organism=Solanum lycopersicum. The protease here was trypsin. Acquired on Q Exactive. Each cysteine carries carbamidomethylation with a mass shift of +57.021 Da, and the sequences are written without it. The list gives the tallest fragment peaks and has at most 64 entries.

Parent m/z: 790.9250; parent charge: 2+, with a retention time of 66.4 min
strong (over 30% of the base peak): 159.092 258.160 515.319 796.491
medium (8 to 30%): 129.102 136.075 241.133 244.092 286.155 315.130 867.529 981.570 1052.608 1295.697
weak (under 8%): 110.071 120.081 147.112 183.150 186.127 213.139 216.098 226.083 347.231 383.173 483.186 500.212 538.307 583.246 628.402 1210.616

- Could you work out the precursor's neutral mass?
  Mass (neutral) 1579.835 Da, computed as (m/z − 1.00728) × 2.

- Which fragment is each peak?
  - 515.319: y5
- 796.491: y8
- 258.160: a2
- 159.092: imm W
- 867.529: y9
- 129.102: y1-H2O
- 981.570: y10
- 1052.608: y11
- 315.130: NEA internal
- 244.092: NE internal
- 1295.697: y13
- 286.155: b2
- 347.231: y3
- 628.402: y6
- 147.112: y1
- 383.173: b3-NH3
- 216.098: NE-CO internal
- 583.246: b5-NH3
- 226.083: NE-H2O internal

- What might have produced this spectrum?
  #1 WVNEANAPAIPASLK (very strong, 99%)

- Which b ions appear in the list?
  b2.